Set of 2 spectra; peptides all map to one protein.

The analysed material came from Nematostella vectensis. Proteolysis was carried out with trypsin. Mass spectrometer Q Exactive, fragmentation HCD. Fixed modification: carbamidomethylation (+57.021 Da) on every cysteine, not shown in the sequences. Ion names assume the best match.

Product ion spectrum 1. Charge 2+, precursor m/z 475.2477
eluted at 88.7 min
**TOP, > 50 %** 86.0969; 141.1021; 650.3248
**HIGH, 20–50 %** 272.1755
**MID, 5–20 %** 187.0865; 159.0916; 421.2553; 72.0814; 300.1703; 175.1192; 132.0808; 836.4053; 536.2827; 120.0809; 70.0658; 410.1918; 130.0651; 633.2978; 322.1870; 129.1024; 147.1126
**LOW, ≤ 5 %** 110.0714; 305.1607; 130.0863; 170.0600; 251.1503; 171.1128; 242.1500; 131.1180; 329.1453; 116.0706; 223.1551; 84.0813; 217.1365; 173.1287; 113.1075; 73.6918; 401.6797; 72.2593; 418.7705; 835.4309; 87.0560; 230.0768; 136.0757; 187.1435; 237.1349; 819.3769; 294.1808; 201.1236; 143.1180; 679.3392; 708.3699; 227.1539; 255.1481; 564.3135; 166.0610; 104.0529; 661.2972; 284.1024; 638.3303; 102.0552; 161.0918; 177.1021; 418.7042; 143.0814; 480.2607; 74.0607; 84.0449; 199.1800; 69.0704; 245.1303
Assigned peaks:
175.1192 y1
322.1870 y2
421.2553 y3
536.2827 y4
650.3248 y5
836.4053 y6
418.7042 y6^2
300.1703 b2
305.1607 y2-NH3
633.2978 y5-NH3
819.3769 y6-NH3
410.1918 y6-NH3^2
272.1755 a2
230.0768 int(ND)
329.1453 int(NDV)
72.0814 V immonium
86.0969 L/I immonium
87.0560 N immonium
120.0809 F immonium
159.0916 W immonium
ID: LWNDVFR (confidence 0.99)

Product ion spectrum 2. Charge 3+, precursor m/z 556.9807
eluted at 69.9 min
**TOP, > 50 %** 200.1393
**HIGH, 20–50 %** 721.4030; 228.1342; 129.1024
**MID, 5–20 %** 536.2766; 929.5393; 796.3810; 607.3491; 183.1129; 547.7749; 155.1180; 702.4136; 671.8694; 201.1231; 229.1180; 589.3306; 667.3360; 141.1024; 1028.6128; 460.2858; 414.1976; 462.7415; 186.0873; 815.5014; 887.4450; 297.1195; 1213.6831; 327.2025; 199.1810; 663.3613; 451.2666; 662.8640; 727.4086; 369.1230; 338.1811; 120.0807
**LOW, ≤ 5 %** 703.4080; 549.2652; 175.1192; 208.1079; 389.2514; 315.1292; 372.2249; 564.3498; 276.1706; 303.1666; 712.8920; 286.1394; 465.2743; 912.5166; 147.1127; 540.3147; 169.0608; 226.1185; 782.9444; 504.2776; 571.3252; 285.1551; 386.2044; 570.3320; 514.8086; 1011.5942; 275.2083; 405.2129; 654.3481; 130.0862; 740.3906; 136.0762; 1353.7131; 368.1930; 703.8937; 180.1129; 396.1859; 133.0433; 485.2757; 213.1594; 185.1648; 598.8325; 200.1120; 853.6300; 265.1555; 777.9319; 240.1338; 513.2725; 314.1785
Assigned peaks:
147.1127 y1
275.2083 y2
389.2514 y3
460.2858 y4
589.3306 y5
702.4136 y6
815.5014 y7
929.5393 y8
465.2743 y8^2
1028.6128 y9
514.8086 y9^2
1213.6831 y11
607.3491 y11^2
671.8694 y12^2
721.4030 y13^2
228.1342 b2
327.2025 b3
513.2725 b5
740.3906 b7
129.1024 y1-H2O
130.0862 y1-NH3
372.2249 y3-NH3
571.3252 y5-H2O
912.5166 y8-NH3
598.8325 y11-NH3^2
662.8640 y12-H2O^2
663.3613 y12-NH3^2
712.8920 y13-NH3^2
200.1393 a2
185.1648 int(IV-CO)
186.0873 int(GQ)
201.1231 int(VE-CO)
213.1594 int(IV)
229.1180 int(VE)
285.1551 int(GQV)
286.1394 int(VEG)
297.1195 int(EGQ-H2O)
315.1292 int(EGQ)
414.1976 int(VEGQ)
ID: NIVEGQVNLLEANKK (confidence 0.99)

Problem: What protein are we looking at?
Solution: Malate synthase (NEMVEDRAFT_v1g160432, A7RM90).

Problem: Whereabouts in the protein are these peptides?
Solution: NIVEGQVNLLEANKK (123-137), LWNDVFR (219-225).

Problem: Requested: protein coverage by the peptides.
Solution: They account for 22 of the protein's 530 residues (4%).